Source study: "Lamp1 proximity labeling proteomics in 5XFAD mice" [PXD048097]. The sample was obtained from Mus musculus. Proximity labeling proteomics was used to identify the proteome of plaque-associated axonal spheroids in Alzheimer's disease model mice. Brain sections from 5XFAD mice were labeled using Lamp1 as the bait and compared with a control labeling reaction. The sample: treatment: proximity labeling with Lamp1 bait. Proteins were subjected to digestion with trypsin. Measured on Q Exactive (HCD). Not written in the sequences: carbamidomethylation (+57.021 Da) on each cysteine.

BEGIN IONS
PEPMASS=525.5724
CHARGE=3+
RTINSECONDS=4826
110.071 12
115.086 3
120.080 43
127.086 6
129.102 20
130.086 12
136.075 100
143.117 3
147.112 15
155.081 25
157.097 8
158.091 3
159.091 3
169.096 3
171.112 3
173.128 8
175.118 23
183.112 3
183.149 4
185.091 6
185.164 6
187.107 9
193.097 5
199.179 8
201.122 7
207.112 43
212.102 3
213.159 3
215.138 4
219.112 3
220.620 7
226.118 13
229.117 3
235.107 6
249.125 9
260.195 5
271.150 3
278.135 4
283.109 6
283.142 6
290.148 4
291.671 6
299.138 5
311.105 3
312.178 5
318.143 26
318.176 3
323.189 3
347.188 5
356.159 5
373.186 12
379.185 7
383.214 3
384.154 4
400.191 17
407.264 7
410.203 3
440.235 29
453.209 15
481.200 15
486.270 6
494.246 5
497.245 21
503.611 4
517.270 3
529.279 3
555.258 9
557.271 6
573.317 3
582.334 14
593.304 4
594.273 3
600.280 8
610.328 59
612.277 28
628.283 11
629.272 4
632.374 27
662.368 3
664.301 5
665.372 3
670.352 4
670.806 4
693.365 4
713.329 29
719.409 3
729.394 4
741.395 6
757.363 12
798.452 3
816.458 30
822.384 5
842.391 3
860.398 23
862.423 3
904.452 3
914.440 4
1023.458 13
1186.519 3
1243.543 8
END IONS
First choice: AYPGYYFTGDGAHR (firm)
PTMs: none; Calculated mass: 1573.6950 Da; Explained intensity: 42%; Cleavages seen: 12 of 13; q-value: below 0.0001; Protein: Acetyl-coenzyme A synthetase 2-like, mitochondrial (Acss1, Q99NB1); Protein's organism: Mus musculus; Order taken from the database: A1-Y2
Explained peaks: 175.12 [y1]; 312.18 [y2]; 383.21 [y3]; 440.24 [y4]; 220.62 [y4++]; 555.26 [y5]; 278.14 [y5++]; 612.28 [y6]; 713.33 [y7]; 860.40 [y8]; 1023.46 [y9]; 1186.52 [y10]; 1243.54 [y11]; 670.81 [y12++]; 235.11 [b2]; 158.09 [y1-NH3]; 594.27 [y6-H2O]; 842.39 [y8-H2O]; 207.11 [a2]; 318.14 [YPG internal]; 384.15 [GYY internal]; 110.07 [imm(H)]; 120.08 [imm(F)]; 136.08 [imm(Y)]
Probable second peptide in the scan: NREPLM[+15.9949]PSPQFIK [z=3] - 147.11 [y1]; 260.20 [y2]; 271.15 [b2]; 400.19 [b3]; 407.26 [y3]; 497.25 [b4]; 610.33 [b5]; 632.37 [y5]; 719.41 [y6]; 757.36 [b6]; 816.46 [y7]